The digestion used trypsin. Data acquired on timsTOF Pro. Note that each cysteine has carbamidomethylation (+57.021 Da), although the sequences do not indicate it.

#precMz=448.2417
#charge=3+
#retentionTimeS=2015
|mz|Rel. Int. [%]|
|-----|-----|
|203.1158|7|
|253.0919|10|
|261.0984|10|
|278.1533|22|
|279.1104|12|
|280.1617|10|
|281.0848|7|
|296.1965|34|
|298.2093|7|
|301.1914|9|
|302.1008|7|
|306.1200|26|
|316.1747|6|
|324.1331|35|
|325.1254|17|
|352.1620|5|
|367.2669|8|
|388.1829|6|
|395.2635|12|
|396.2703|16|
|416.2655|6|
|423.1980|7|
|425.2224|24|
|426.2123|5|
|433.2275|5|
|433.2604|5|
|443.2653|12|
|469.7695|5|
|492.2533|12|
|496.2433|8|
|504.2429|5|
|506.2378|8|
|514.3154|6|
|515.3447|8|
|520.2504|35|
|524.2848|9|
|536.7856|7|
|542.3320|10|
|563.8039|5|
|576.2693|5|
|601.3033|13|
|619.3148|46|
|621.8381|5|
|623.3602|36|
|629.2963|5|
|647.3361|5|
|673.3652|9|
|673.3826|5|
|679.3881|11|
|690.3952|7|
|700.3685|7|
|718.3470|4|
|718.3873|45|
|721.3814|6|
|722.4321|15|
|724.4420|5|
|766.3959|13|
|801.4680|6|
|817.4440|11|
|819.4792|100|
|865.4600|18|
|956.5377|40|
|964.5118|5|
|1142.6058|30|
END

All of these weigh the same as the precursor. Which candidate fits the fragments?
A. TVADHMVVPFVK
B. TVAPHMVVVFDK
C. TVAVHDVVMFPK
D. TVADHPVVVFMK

The peptide is TVADHPVVVFMK (D). The b and y ion matches total 3 for A, 1 for B, 1 for C and 8 for D.

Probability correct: 99%
Peak labels:
mz,ion
278.1533,y2
296.1965,PVV internal
324.1331,ADH internal
395.2635,PVVV internal
423.1980,VADH internal
425.2224,y3
506.2378,b5-H2O
524.2848,y4
542.3320,PVVVF internal
623.3602,y5
722.4321,y6
819.4792,y7
956.5377,y8
1142.6058,y10